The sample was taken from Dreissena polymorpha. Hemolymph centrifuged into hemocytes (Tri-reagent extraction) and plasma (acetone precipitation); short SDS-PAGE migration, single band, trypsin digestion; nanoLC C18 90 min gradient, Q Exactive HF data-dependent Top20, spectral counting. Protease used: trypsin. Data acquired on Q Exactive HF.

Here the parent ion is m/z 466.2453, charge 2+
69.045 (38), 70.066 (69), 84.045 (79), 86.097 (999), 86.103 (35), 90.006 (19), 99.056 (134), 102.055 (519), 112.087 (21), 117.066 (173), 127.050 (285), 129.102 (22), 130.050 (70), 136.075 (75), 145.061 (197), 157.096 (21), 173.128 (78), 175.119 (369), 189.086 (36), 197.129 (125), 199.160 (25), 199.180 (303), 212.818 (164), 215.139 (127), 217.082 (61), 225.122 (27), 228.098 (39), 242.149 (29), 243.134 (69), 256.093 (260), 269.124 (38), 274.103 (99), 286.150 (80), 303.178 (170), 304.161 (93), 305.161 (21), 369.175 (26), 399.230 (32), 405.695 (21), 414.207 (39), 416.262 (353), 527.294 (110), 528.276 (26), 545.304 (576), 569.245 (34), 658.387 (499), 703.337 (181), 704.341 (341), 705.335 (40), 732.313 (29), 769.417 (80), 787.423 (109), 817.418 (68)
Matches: {"GSELELQR": "secure, 99%"}
Modifications: none | Elemental formula: C38H66N12O15 | Mass error: -1.1 ppm | Share of listed intensity explained: 71% | Backbone bonds with an ion: 6 of 7 | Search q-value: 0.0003 | Neutral mass: 930.476 Da
Fragment matches:
175.12 y1
303.18 y2
416.26 y3
545.30 y4
658.39 y5
787.42 y6
145.06 b2
274.10 b3
286.15 y2-NH3
527.29 y4-H2O
528.28 y4-NH3
769.42 y6-H2O
127.05 b2-H2O
256.09 b3-H2O
369.18 b4-H2O
117.07 a2
189.09 internal SE-CO
215.14 internal EL-CO
217.08 internal SE
225.12 internal EL-H2O
242.15 internal LQ
243.13 internal EL
84.05 E-H2O immonium
86.10 L/I immonium
102.06 E immonium
112.09 R-NH3 immonium